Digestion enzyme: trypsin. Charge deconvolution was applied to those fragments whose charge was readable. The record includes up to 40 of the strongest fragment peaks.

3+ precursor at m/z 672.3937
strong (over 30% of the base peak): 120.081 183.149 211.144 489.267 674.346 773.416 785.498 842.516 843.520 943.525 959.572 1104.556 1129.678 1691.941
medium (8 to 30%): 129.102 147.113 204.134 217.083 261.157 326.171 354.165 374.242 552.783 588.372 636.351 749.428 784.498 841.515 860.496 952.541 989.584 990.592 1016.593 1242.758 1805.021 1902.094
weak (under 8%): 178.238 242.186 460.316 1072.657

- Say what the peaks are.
  129.102 y(1)-H2O
147.113 y(1)
183.149 a(2)
204.134 y(2)
211.144 b(2)
374.242 y(4)
489.267 y(5)
636.351 int(PRPGEV)
674.346 y(7)
773.416 y(8)
860.496 b(8)
943.525 y(10)
959.572 b(9)
1072.657 b(10)
1129.678 b(11)
1242.758 b(12)
1691.941 y(17)
1805.021 y(18)
1902.094 y(19)

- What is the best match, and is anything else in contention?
  LPIPRPGEVLGLVGQN(+0.98)GIGK
Chance of being right: 0.99
Other possibilities: nothing close

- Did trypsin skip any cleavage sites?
  No missed sites.

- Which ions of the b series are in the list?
  b2, b8, b9, b10, b11 and b12.